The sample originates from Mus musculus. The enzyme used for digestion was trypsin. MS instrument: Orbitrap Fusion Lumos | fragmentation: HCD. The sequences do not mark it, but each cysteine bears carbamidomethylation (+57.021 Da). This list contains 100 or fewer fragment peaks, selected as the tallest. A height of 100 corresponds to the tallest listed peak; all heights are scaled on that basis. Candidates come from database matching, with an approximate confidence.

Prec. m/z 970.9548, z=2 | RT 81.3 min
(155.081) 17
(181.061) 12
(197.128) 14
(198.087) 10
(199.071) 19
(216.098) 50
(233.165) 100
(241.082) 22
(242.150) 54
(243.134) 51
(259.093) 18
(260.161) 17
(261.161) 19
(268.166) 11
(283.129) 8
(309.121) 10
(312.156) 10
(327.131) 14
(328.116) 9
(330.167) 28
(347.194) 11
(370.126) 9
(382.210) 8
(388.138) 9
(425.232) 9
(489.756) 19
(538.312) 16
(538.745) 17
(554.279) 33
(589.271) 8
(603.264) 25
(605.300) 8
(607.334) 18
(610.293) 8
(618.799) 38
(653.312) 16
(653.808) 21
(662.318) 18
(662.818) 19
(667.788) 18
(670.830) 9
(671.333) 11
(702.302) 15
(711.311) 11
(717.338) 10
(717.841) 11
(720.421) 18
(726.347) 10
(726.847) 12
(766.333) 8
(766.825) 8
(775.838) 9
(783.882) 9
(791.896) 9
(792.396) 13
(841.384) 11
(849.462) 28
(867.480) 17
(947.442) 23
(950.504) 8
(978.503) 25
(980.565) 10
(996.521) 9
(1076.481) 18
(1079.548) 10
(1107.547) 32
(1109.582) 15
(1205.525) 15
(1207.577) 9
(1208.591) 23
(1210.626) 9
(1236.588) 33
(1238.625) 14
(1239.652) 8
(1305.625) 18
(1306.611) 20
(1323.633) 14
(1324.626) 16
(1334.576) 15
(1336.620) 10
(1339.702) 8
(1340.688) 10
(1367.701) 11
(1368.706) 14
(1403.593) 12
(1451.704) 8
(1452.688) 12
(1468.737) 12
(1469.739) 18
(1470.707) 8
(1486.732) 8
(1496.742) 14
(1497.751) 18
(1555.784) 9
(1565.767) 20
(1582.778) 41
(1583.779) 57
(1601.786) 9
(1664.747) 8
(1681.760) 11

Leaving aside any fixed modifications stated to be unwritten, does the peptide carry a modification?
Yes. Present: phosphorylation on S8.

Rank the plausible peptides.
{"FIPGLNRS[Phospho]LEEEESQL": "almost certain"}

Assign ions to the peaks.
[(233.165, "a2"), (242.150, "y2-H2O"), (243.134, "y2-NH3"), (260.161, "y2"), (261.161, "b2"), (268.166, "int. IPG"), (330.167, "y3-NH3"), (347.194, "y3"), (370.126, "int. EEE-H2O"), (382.210, "int. PGLN"), (388.138, "int. EEE"), (538.312, "int. PGLNR"), (791.896, "y14-H3PO4++"), (792.396, "b14-H3PO4++"), (841.384, "b14++"), (867.480, "b8-H3PO4"), (947.442, "b8-H2O"), (980.565, "b9-H3PO4"), (1207.577, "b10"), (1336.620, "b11"), (1367.701, "b12-H3PO4"), (1368.706, "b12-H3PO4 isotope"), (1496.742, "b13-H3PO4"), (1497.751, "b13-H3PO4 isotope"), (1582.778, "y14-H3PO4"), (1583.779, "b14-H3PO4"), (1664.747, "b14-NH3"), (1681.760, "b14")]

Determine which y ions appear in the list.
y2 and y3.

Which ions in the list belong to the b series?
b2, b10, b11 and b14.